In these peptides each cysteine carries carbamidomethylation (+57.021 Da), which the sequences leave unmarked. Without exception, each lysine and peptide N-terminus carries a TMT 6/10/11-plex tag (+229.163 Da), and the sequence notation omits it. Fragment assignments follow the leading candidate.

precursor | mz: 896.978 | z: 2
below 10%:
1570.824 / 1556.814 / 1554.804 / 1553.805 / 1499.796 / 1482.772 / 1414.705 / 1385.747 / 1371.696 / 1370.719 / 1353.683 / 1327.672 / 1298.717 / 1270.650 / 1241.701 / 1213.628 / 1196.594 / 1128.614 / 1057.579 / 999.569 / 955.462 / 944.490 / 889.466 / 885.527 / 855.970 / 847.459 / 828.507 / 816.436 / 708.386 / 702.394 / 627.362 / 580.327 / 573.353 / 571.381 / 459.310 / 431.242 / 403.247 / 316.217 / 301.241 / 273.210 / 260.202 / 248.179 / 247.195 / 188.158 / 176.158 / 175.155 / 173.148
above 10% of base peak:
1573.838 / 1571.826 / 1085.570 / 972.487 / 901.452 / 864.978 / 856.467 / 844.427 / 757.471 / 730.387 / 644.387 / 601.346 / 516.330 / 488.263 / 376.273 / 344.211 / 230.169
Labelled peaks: 376.273 [y1 +K] | 580.327 [y3 +GM(+15.99)] | 708.386 [y4 +Q] | 344.211 [b1 +N] | 431.242 [b2 +S] | 488.263 [b3 +G] | 601.346 [b4 +I] | 730.387 [b5 +E] | 844.427 [b6 +N] | 901.452 [b7 +G] | 972.487 [b8 +A] | 1085.570 [b9 +L] | 1213.628 [b10 +Q] | 1270.650 [b11 +G] | 459.310 [y2-CH4SO] | 516.330 [y3-CH4SO] | 644.387 [y4-CH4SO] | 757.471 [y5-CH4SO] | 828.507 [y6-CH4SO] | 885.527 [y7-CH4SO] | 999.569 [y8-CH4SO] | 1128.614 [y9-CH4SO] | 1241.701 [y10-CH4SO] | 1298.717 [y11-CH4SO] | 1385.747 [y12-CH4SO] | 955.462 [b8-NH3] | 1196.594 [b10-NH3] | 1353.683 [b12-CH4SO] | 316.217 [a1] | 403.247 [a2] | 573.353 [a4] | 702.394 [a5] | 816.436 [a6] | 944.490 [a8] | 1057.579 [a9] | 864.978 [precursor-CH4SO^2+] | 230.169 [tag ion]
First choice: NSGIENGALQGM(+15.99)K [high]
Modifications: oxidation on M12
Share of listed intensity explained: 76%
Cleavages seen: 12 of 12
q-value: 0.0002

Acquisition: Proteolysis was carried out with trypsin. Note that fragmentation was by HCD.